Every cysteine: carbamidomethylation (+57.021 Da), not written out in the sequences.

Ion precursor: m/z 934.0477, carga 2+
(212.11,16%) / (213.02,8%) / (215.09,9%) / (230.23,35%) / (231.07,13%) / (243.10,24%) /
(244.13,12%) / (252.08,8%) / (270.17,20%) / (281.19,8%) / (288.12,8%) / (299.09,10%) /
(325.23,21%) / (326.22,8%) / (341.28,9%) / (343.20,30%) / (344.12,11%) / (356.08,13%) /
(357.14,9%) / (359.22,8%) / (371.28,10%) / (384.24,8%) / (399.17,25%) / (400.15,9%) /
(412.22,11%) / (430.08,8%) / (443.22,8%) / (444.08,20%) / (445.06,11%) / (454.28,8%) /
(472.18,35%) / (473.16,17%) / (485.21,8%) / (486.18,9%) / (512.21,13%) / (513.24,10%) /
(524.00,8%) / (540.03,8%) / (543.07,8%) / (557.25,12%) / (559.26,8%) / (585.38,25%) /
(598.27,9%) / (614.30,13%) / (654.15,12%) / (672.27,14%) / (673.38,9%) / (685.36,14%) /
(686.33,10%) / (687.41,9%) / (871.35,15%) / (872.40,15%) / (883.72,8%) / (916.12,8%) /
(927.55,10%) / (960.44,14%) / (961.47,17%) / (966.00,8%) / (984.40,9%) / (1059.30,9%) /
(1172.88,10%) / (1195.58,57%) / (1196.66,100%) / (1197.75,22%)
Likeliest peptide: TKLEISPNLWAGIGLVR (near certain, 99%)
Mods: none | Calculated mass: 1866.0727 Da | Error: +4.4 ppm | Matched intensity: 34% | Protein's organism: Bacillus subtilis | Neutral mass: 1866.081 Da | Residues whose order the peaks leave open: T1-K2, P7-N8, I13-R17
Peak annotations: 212.11 -> b2-H2O, 230.23 -> b2, 325.23 -> b3-H2O, 343.20 -> b3, 444.08 -> y4 or a4, 472.18 -> b4, 557.25 -> y5, 585.38 -> b5, 598.27 -> y11++, 614.30 -> y6, 672.27 -> b6, 685.36 -> y7, 871.35 -> y8, 984.40 -> y9, 1195.58 -> y11

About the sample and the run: Sample: Bacillus subtilis subsp. subtilis NCIB 3610 = ATCC 6051 = DSM 10. Experimental condition: strain: NCIB 3610; material: pellicle biofilm cells; time: 28 h. Digestion protease: trypsin. Fragmentation type: HCD. Fragment masses are of low resolution, good to about 0.5 m/z.